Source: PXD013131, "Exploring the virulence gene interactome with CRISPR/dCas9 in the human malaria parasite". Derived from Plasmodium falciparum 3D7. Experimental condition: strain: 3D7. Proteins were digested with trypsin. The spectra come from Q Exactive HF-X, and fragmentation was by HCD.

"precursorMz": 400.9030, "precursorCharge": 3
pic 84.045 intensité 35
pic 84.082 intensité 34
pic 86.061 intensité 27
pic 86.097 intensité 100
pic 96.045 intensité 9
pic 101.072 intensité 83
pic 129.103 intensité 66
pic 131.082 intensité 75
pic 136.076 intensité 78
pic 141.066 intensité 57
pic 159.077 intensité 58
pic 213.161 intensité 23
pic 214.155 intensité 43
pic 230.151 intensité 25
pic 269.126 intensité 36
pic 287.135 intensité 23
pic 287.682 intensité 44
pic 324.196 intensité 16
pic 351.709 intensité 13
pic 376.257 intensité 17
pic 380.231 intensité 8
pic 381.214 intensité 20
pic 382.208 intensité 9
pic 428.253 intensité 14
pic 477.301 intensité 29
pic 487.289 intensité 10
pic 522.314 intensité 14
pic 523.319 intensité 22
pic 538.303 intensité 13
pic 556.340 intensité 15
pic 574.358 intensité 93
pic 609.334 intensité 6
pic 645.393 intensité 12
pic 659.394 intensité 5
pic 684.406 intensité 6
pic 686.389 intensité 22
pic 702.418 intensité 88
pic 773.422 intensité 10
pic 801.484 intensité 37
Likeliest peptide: GTQIVGAPTTKK, probability 0.99
Modifications: none
Molecular formula: C52H93N15O17
Calculated monoisotopic mass: 1199.6874 Da
Error: -0.2 ppm
Backbone bonds with an ion: 8 of 11
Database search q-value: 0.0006
Organism: Plasmodium falciparum
Annotation:
pic 84.045 intensité 35 imm(Q-NH3)
pic 84.082 intensité 34 imm(K-NH3)
pic 86.061 intensité 27 ?
pic 86.097 intensité 100 imm(L/I)
pic 96.045 intensité 9 ?
pic 101.072 intensité 83 imm(Q)
pic 129.103 intensité 66 y1-H2O
pic 131.082 intensité 75 a2
pic 136.076 intensité 78 ?
pic 141.066 intensité 57 b2-H2O
pic 159.077 intensité 58 b2
pic 213.161 intensité 23 internal-IV
pic 214.155 intensité 43 ?
pic 230.151 intensité 25 y4-H2O^2
pic 269.126 intensité 36 b3-H2O
pic 287.135 intensité 23 b3
pic 287.682 intensité 44 y5^2
pic 324.196 intensité 16 ?
pic 351.709 intensité 13 y7^2
pic 376.257 intensité 17 y3
pic 380.231 intensité 8 ?
pic 381.214 intensité 20 ?
pic 382.208 intensité 9 b4-H2O
pic 428.253 intensité 14 internal-PTTK
pic 477.301 intensité 29 y4
pic 487.289 intensité 10 ?
pic 522.314 intensité 14 ?
pic 523.319 intensité 22 ?
pic 538.303 intensité 13 b6-H2O
pic 556.340 intensité 15 y5-H2O
pic 574.358 intensité 93 y5
pic 609.334 intensité 6 b7-H2O
pic 645.393 intensité 12 y6
pic 659.394 intensité 5 ?
pic 684.406 intensité 6 y7-H2O
pic 686.389 intensité 22 ?
pic 702.418 intensité 88 y7
pic 773.422 intensité 10 ?
pic 801.484 intensité 37 y8